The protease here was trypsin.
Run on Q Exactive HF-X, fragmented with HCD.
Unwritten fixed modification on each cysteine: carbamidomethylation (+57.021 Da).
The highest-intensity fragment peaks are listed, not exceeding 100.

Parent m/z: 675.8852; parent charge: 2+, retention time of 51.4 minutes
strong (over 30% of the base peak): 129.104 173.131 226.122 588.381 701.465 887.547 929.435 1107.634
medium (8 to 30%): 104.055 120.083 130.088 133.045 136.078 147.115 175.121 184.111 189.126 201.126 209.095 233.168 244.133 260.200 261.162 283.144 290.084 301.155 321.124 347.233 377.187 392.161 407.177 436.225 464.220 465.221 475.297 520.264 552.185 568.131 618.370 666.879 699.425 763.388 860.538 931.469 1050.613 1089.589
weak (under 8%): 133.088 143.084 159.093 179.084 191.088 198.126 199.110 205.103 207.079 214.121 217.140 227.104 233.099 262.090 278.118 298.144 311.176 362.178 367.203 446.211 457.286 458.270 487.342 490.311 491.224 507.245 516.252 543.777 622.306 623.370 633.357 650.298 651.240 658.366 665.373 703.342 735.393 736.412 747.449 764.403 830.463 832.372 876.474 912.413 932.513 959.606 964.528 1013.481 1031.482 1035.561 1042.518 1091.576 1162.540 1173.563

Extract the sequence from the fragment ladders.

From precursor m/z 675.8852 and charge 2+, the neutral mass comes to 1349.756 Da.

y fragments, read from the C-terminus, starting with one water and one proton (19.018):
y1 147.115: +128.097 = K
y2 260.200: +113.085 = L/I
y3 347.233: +87.033 = S
y4 475.297: +128.064 = Q
y5 588.381: +113.084 = L/I
y6 701.465: +113.084 = L/I
y7 887.547: +186.082 = W
y8 1050.613: +163.066 = Y
y9 1107.634: +57.021 = G
Mass difference, last y ion to MH+: 243.13 = perhaps D + K, or R + S (order unknown)

With a proton (1.007) as the starting point, the b ladder from the N-terminus reads:
b2 244.133: +243.126 = perhaps D + K, or R + S (order unknown)
b3 301.155: +57.022 = G
b4 464.220: +163.065 = Y
b5 650.298: +186.078 = W
b6 763.388: +113.090 = L/I
b7 876.474: +113.086 = L/I
b9 1091.576: +215.102 = perhaps N + T, or Q + S (order unknown)
From the final b ion to the whole peptide (MH+ minus water): 241.18 = perhaps K + L/I (order unknown)

Sequence with mass gaps: [243.126]GYWLLQSLK. Mass does not tell L from I, so L stands for either.

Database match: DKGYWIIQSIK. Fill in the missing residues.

The gap of 243.126 is DK, calculated 243.122.
Whole peptide: calculated 1349.734 Da, measured 1349.756.

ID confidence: 99%
Peak annotations:
mz,ion
129.104,y1-H2O
130.088,y1-NH3
136.078,imm. Y
147.115,y1
159.093,imm. W
173.131,internal-SI-CO
201.126,internal-SI
226.122,b2-H2O
227.104,b2-NH3
244.133,b2
260.200,y2
283.144,b3-H2O
301.155,b3
347.233,y3
407.177,internal-GYW
436.225,a4
446.211,b4-H2O
457.286,y4-H2O
458.270,y4-NH3
464.220,b4
475.297,y4
520.264,internal-GYWI
588.381,y5
618.370,y10(2+)
622.306,a5
650.298,b5
666.879,precursor-H2O(2+)
701.465,y6
735.393,a6
763.388,b6
876.474,b7
887.547,y7
1050.613,y8
1091.576,b9
1107.634,y9